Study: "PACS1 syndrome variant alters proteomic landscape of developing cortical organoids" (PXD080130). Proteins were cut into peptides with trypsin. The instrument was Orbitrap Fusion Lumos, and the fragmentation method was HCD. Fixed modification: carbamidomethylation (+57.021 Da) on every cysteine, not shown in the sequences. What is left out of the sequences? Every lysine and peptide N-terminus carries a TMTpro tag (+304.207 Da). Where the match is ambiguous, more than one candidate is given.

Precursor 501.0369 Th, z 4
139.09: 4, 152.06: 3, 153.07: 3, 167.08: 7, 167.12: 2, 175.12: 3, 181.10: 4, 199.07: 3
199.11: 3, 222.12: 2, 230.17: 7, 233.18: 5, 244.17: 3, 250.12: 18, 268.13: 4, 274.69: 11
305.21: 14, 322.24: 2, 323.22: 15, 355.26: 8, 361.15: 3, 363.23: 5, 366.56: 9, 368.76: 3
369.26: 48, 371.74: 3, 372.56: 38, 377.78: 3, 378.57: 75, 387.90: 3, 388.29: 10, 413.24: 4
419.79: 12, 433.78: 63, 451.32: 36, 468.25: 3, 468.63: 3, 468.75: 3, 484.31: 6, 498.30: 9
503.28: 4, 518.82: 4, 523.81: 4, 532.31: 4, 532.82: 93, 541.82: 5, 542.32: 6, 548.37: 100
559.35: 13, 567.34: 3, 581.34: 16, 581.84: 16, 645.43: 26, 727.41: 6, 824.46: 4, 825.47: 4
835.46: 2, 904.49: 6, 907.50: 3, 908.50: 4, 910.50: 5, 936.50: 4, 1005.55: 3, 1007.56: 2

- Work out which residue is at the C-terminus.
  K (lysine).

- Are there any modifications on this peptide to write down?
  Yes. Modification(s): phosphorylation on S4.

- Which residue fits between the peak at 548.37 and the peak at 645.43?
  The step is 97.06; proline (P) has residue mass 97.05 and matches it.

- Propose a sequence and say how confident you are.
  KEES[+79.9663]PPPPK [almost certain]

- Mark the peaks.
  451.32	y1
548.37	y2
274.69	y2 2+
645.43	y3
323.22	y3 2+
371.74	y4 2+
369.26	b1 2+
433.78	b2 2+
498.30	b3 2+
363.23	y4-NH3 2+
532.82	b4-H3PO4 2+
581.34	b5-H3PO4 2+
305.21	cleaved tag
581.84	b5-H3PO4 2+ isotope

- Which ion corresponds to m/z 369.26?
  That peak, m/z 369.26, is b1 2+: the first residue (K), charge 2+.

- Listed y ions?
  y1, y2, y3 and y4.